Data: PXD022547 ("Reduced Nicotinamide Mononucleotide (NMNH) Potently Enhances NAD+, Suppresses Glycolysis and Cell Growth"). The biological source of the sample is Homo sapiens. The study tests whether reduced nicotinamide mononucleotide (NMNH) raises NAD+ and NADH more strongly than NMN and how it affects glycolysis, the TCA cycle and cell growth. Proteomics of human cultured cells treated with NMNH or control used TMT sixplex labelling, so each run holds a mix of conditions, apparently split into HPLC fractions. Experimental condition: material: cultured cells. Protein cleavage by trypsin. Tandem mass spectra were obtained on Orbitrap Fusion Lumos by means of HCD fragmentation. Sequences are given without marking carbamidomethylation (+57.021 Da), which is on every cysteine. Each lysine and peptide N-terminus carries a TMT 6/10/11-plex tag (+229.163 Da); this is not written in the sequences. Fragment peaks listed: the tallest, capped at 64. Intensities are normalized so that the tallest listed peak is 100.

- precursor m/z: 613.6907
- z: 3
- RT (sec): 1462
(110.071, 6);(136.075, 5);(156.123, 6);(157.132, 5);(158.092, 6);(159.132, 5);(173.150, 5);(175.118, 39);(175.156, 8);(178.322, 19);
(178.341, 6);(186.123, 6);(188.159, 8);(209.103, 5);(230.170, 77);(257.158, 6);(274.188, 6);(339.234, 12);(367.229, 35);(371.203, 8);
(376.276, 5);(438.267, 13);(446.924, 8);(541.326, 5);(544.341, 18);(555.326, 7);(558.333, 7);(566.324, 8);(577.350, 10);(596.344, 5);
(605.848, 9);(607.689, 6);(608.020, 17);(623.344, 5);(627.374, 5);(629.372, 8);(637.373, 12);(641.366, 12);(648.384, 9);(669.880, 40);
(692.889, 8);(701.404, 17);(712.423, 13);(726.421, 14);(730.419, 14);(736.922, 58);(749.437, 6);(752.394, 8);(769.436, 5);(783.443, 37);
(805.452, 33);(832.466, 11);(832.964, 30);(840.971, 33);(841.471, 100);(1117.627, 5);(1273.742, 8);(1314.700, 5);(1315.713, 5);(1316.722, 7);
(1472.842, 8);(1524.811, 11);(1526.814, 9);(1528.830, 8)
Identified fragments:
175.12: y1 +R
274.19: y2 +V
558.33: y5 +GIN
629.37: y6 +A
730.42: y7 +T
544.34: y8^2 +K
1273.74: y10 +GE
637.37: y10^2
701.40: y11^2 +Q
1472.84: y12 +A
736.92: y12^2
367.23: b1 +H
438.27: b2 +A
566.32: b3 +Q
623.34: b4 +G
752.39: b5 +E
555.33: b6^2 +K
605.85: b7^2 +T
641.37: b8^2 +A
669.88: b9^2 +G
726.42: b10^2 +I
783.44: b11^2 +N
158.09: y1-NH3
257.16: y2-NH3
371.20: y3-NH3
692.89: y11-NH3^2
339.23: a1
607.69: precursor-H2O^3
608.02: precursor-NH3^3
110.07: immonium H
230.17: tag ion
Match: HAQGEKTAGINVR (prob. 99%)
Mods: only the fixed ones
Elemental formula: C73[13C]8H137N23[15N]2O23
Monoisotopic mass: 1838.0528 Da
Precursor mass error: -1.4 ppm
Cleavages seen: 12 of 12
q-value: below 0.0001
Taxon: Homo sapiens
Measured neutral mass: 1838.050 Da
Order not shown by the fragments: none